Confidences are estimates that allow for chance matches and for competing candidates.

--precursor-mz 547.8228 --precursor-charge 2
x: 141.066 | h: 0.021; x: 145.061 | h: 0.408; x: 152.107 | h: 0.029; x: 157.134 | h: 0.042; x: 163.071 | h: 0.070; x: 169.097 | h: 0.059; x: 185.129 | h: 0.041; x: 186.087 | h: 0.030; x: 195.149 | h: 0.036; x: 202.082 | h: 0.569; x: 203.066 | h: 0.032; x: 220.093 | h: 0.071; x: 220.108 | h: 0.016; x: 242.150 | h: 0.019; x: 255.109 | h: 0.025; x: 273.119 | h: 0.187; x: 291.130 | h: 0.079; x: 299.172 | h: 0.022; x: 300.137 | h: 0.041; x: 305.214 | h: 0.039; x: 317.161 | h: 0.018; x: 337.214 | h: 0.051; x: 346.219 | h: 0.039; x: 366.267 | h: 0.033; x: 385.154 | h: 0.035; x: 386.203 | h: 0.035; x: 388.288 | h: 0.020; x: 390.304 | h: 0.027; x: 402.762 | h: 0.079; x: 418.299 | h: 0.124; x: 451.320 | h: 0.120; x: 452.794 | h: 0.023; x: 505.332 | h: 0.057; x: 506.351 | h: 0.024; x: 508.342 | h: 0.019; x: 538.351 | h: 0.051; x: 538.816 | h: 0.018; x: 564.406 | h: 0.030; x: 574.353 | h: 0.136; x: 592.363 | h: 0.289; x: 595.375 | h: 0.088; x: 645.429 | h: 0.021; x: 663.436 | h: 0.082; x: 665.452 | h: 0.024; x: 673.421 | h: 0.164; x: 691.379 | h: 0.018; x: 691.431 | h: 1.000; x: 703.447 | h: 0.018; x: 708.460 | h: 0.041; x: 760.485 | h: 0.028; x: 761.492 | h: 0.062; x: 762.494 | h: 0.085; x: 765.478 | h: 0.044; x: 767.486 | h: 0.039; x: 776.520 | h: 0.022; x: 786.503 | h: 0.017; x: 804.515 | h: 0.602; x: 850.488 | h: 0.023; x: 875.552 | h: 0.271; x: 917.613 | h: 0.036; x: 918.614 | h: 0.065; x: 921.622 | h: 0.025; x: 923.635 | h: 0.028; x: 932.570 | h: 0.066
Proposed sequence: (+304.21)-ISSVLAGGS, near certain
Modified residues: a TMTpro tag on the N-terminus | Formula: C41[13C]7H84N10[15N]2O16 | Theoretical neutral mass: 1093.6304 Da | Mass error: +0.6 ppm | Matched intensity: 76% | Neutral mass: 1093.631 Da | Specificity: one end was not made by the enzyme | Stretches of unproven order: G8-S9
Marked peaks: [(163.07, "y2"), (220.09, "y3"), (291.13, "y4"), (418.30, "b1"), (505.33, "b2"), (592.36, "b3"), (691.43, "b4"), (804.52, "b5"), (875.55, "b6"), (932.57, "b7"), (145.06, "y2-18"), (202.08, "y3-18"), (273.12, "y4-18"), (386.20, "y5-18"), (574.35, "b3-18"), (673.42, "b4-18"), (786.50, "b5-18"), (390.30, "a1"), (663.44, "a4"), (776.52, "a5"), (538.82, "precursor-18(2+)"), (157.13, "int(LA-28)"), (185.13, "int(LA)"), (186.09, "int(AGG)"), (242.15, "int(LAG)"), (299.17, "int(LAGG)"), (305.21, "tag ion")]

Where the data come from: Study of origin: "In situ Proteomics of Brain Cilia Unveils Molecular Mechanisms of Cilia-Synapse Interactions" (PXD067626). The specimen is from Mus musculus. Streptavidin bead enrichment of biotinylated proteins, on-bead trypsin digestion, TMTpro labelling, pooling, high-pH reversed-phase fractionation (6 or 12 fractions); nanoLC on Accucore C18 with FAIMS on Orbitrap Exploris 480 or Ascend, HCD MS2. The sample: extract: streptavidin-enriched biotinylated proteins; fraction: fraction 7. The proteins underwent trypsin digestion. Ion dissociation was performed by HCD.